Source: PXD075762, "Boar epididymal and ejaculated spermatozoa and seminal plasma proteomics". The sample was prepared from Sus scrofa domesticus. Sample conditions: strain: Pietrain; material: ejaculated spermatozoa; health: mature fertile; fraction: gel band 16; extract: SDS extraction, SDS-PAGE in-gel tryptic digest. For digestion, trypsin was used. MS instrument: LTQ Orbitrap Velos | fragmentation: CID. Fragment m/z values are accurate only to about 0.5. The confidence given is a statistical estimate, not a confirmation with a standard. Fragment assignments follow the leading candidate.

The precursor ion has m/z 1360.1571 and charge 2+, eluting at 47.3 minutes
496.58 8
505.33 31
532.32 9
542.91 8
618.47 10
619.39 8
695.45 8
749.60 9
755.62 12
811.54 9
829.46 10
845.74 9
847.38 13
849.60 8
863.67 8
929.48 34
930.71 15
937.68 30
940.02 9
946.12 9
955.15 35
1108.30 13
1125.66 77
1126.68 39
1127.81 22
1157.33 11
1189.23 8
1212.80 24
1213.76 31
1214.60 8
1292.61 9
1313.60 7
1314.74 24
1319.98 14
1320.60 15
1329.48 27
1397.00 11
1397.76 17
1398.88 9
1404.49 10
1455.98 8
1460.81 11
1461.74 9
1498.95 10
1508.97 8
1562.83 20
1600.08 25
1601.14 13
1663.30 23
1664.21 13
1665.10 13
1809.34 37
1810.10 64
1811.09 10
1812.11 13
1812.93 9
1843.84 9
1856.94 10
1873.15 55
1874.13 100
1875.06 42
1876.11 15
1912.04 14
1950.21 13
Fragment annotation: 505.33 [y5] | 618.47 [y6 +I] | 755.62 [y7 +H] | 929.48 [y9 +SS] | 1125.66 [y11 +PV] | 1212.80 [y12 +S] | 1313.60 [y13 +T] | 1460.81 [y14 +M(+15.99)] | 1873.15 [y18] | 532.32 [b5] | 847.38 [b8 +SEV] | 1108.30 [b21^2] | 829.46 [b8-18] | 1126.68 [y11 M+1] | 1461.74 [y14 M+1]
Top candidate: EVDTSSEVPITTM(+15.99)TSPVSSHITATGR
Confidence in the match: strong, 90%
Formula: C112H187N31O45S
Monoisotopic mass: 2718.3018 Da
Error: -0.8 ppm
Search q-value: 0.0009